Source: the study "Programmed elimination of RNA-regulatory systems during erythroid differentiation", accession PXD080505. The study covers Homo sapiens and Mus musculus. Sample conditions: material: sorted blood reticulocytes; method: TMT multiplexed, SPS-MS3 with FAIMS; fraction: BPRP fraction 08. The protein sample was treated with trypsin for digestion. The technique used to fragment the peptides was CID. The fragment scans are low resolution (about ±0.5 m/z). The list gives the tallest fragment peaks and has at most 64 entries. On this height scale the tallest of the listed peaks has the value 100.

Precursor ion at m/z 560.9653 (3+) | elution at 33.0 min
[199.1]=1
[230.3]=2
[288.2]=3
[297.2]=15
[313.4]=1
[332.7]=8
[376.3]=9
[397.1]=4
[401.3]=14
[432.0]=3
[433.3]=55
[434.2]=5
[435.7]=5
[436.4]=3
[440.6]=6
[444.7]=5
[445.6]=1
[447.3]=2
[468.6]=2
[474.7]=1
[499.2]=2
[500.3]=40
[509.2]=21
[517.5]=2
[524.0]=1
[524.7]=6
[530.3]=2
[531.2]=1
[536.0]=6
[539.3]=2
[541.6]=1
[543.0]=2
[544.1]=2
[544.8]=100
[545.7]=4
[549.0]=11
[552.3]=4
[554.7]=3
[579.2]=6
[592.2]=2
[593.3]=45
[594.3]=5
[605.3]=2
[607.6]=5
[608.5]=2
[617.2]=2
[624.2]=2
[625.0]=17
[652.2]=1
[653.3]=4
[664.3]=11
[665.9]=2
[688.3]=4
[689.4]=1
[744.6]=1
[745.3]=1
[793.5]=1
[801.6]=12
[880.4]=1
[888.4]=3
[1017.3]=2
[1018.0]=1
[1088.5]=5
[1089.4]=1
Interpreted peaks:
  376.3 y(1)
  433.3 y(2)
  593.3 y(3)
  297.2 y(3)++
  664.3 y(4)
  332.7 y(4)++
  397.1 y(5)++
  880.4 y(6)
  440.6 y(6)++
  617.2 b(3)
  688.3 b(4)
  801.6 b(5)
  401.3 b(5)++
  888.4 b(6)
  444.7 b(6)++
  509.2 b(7)++
  1088.5 b(8)
  544.8 b(8)++
  625.0 b(9)++
  653.3 b(10)++
  435.7 b(6)-H2O++
  500.3 b(7)-H2O++
  434.2 y(2) M+1
  594.3 y(3) M+1
  689.4 b(4) M+1
  1089.4 b(8) M+1
Top candidate: [+229.1629]-C[+57.0215]INALSEAC[+57.0215]GK[+229.1629] (99%)
Monoisotopic mass: 1679.8741 Da; Matched intensity: 80%; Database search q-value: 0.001; Organism: Mus musculus; Observed mass: 1679.874 Da